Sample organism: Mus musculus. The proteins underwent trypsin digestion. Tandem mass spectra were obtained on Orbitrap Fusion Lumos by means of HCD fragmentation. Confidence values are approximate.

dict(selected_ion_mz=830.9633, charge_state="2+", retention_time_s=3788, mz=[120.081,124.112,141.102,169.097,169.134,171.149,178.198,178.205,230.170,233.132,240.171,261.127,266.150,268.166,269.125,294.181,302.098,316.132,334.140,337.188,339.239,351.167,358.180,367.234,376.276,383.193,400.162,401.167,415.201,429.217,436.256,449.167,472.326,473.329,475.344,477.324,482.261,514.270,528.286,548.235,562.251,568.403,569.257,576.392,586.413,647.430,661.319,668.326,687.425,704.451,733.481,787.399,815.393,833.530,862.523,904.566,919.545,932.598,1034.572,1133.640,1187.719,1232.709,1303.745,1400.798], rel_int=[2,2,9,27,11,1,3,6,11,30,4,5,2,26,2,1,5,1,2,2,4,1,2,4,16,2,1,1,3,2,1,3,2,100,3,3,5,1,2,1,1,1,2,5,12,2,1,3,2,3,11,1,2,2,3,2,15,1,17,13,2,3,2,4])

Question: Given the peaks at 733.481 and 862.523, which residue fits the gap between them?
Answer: The spacing comes out at 129.042. That corresponds to glutamate (E), residue mass 129.043.

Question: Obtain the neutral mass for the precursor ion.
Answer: First m/z − 1.00728, then × 2: 1659.912 Da.

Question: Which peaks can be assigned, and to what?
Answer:
y(1)	376.276
y(2)	473.329
y(3)	586.413
y(4)	733.481
y(5)	862.523
y(6)	919.545
y(7)	1034.572
y(8)	1133.640
y(9)	1232.709
y(10)	1303.745
y(11)	1400.798
b(2)	261.127
b(3)	358.180
b(4)	429.217
b(5)	528.286
y(3)-H2O	568.403
b(3)-CH4SO	294.181
a(2)	233.132
int PA-CO	141.102
int PA	169.097
int PAV	268.166
int DGE	302.098
int GEF-H2O	316.132
int GEF	334.140
int PAVV	367.234
int VDGE	401.167
int DGEF	449.167
int PAVVD	482.261
imm(F)	120.081
intact tag	230.170

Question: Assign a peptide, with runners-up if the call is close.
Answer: M[Oxidation]IPAVVDGEFLPK[TMT6plex] (0.99)

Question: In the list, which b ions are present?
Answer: b2, b3, b4 and b5.

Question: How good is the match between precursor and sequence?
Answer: Calc. m/z 830.9627, error +0.7 ppm.

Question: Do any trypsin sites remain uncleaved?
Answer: No missed sites.